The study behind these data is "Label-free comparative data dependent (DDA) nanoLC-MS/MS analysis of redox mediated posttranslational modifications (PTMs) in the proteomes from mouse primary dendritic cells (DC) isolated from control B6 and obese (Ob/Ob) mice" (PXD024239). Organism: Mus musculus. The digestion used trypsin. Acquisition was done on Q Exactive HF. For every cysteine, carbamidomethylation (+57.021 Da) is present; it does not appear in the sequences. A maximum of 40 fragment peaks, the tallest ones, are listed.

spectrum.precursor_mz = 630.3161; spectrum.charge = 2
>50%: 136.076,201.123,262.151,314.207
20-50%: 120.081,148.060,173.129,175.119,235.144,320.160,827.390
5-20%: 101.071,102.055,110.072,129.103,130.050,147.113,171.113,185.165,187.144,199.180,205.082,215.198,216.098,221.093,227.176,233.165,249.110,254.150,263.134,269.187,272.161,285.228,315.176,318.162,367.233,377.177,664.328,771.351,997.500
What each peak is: imm. Y (136.08), int GL (171.11), int VT-CO (173.13), y1 (175.12), int VT (201.12), int YG (221.09), a2 (235.14), y2 (262.15), b3 (320.16), y3 (377.18), y6 (664.33), y7 (827.39), y9 (997.50)
Leading candidate: VYGLYSVTN(+0.98)SR, 0.99
PTMs: deamidation on N9
Chemical formula: C56H86N14O19
Mass error: -1.4 ppm
Matched intensity: 58%
Backbone bonds with an ion: 7 of 10
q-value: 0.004
Precursor neutral mass: 1258.618 Da
Residues the ladder does not order: V1-Y2, S6-T8